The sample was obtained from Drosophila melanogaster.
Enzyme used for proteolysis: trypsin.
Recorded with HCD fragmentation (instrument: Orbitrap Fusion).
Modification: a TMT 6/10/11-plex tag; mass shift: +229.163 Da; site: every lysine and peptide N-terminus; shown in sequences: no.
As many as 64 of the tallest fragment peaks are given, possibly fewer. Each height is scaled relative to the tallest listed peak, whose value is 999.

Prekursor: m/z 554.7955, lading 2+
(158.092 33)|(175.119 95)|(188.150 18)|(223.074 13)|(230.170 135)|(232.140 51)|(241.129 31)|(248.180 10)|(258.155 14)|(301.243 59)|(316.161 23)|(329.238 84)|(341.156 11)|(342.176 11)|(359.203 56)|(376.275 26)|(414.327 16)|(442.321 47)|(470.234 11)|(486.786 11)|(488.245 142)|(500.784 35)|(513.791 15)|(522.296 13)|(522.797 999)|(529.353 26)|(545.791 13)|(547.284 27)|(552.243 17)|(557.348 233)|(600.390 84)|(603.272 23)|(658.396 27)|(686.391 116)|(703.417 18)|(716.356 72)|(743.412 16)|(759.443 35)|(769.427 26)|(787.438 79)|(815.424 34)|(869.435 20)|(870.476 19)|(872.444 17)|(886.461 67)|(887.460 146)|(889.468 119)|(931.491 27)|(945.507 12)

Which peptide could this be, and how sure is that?
VIDETM(ox)R - secure, 99%

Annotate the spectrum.
158.092: y1-NH3
175.119: y1
230.170: whole tag
258.155: y2-CH4SO
301.243: a1
329.238: b1
359.203: y3-CH4SO
414.327: a2
442.321: b2
488.245: y4-CH4SO
522.797: p-CH4SO²⁺
529.353: a3
545.791: p-H2O²⁺
552.243: y4
557.348: b3
603.272: y5-CH4SO
658.396: a4
686.391: b4
716.356: y6-CH4SO
759.443: a5
769.427: b5-H2O
787.438: b5
870.476: b6-CH4SO